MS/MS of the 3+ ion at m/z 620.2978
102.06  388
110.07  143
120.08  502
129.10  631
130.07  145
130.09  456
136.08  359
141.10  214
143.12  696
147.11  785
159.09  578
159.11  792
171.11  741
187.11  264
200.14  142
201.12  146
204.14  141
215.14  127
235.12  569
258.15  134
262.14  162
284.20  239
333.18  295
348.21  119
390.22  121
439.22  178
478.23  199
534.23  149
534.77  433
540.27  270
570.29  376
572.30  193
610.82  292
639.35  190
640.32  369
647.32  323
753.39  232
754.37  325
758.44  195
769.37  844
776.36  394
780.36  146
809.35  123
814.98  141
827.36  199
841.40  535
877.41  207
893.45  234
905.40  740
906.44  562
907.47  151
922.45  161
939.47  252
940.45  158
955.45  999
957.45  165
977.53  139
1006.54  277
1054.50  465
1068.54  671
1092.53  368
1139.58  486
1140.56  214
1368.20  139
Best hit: DRDFLEEISDVTYEK (prob. 99%)
Mods: none
Elemental formula: C81H123N19O31
Precursor mass error: +4.5 ppm
Explained intensity: 31%
Source protein: Glycerol kinase (GUT1, P32190)
Position in protein: 559-573
Precursor neutral mass: 1857.872 Da
Order not fixed by the main ion series: D1-F4, Y13-E14
Peak annotations:
102.06  388 "imm(E)"
110.07  143 "?"
120.08  502 "imm(F)"
129.10  631 "y1-H2O"
130.07  145 "y2-NH3(2+)"
130.09  456 "y1-NH3"
136.08  359 "imm(Y)"
141.10  214 "?"
143.12  696 "?"
147.11  785 "y1"
159.09  578 "?"
159.11  792 "?"
171.11  741 "?"
187.11  264 "?"
200.14  142 "?"
201.12  146 "?"
204.14  141 "?"
215.14  127 "?"
235.12  569 "?"
258.15  134 "y2-H2O"
262.14  162 "?"
284.20  239 "?"
333.18  295 "?"
348.21  119 "?"
390.22  121 "?"
439.22  178 "y3"
478.23  199 "?"
534.23  149 "b4"
534.77  433 "?"
540.27  270 "y4"
570.29  376 "?"
572.30  193 "?"
610.82  292 "?"
639.35  190 "y5"
640.32  369 "?"
647.32  323 "b5"
753.39  232 "?"
754.37  325 "y6"
758.44  195 "?"
769.37  844 "?"
776.36  394 "b6"
780.36  146 "?"
809.35  123 "?"
814.98  141 "?"
827.36  199 "?"
841.40  535 "y7"
877.41  207 "a7"
893.45  234 "?"
905.40  740 "b7"
906.44  562 "?"
907.47  151 "?"
922.45  161 "?"
939.47  252 "?"
940.45  158 "?"
955.45  999 "?"
957.45  165 "?"
977.53  139 "?"
1006.54  277 "?"
1054.50  465 "?"
1068.54  671 "?"
1092.53  368 "?"
1139.58  486 "?"
1140.56  214 "?"
1368.20  139 "?"

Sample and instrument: organism=Saccharomyces cerevisiae. The study screens AMPylated (and phosphorylated) proteins in yeast mitochondria from wild-type cells and cells lacking the SelO-family AMPylase Fmp40. Percoll-purified mitochondria from both strains were analysed label-free, alongside Trx3-myc pull-downs from both backgrounds. A role for Atp16 serine 29 modification in ATP synthase coupling was then tested with point mutants. Conditions of this sample: material: mitochondria; genotype: wild type; method: Orbitrap Exploris 480, DDA positive mode. Protein digestion was performed with trypsin. Fragmentation: HCD.